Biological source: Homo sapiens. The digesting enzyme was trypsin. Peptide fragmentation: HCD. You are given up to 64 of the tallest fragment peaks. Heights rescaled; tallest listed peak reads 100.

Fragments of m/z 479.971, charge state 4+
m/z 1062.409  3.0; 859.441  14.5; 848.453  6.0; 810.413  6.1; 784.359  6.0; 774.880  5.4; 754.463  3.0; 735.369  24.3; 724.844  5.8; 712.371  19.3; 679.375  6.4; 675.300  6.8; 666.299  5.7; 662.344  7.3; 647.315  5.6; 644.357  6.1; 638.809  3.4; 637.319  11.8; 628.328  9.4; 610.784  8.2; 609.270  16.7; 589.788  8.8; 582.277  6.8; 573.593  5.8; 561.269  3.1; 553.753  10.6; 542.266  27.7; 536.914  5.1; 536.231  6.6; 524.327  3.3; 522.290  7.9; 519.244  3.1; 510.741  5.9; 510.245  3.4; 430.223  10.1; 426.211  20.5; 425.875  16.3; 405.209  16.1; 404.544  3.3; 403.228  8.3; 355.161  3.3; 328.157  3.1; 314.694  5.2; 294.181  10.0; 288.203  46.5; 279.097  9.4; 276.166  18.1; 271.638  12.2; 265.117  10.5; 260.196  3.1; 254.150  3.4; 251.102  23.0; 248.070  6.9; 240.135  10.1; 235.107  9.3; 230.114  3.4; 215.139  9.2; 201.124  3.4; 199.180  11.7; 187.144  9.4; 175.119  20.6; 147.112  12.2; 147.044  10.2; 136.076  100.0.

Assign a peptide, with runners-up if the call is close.
YEKDFQSC[Carbamidomethyl]FGLHETR (99%)

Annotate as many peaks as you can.
136.076 = Y immonium, 542.266 = y4, 175.119 = y1, 712.371 = y6, 276.166 = y2, 609.270 = y10-NH3++, 405.209 = y3, 859.441 = y7, 271.638 = y4++, 553.753 = y9++, 265.117 = a2, 430.223 = y7++, 248.070 = internal SC[Carbamidomethyl], 536.231 = b4, 510.245 = y8++

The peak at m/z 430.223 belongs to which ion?
Ion y7++ is the peak at m/z 430.223: the last 7 residues (FGLHETR), charge 2+.

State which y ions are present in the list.
y1, y2, y3, y4, y6, y7, y8 and y9.

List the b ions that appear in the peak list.
b4.

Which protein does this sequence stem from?
SIN3-HDAC complex-associated factor (SINHCAF, Q9NP50), residues 34 to 48.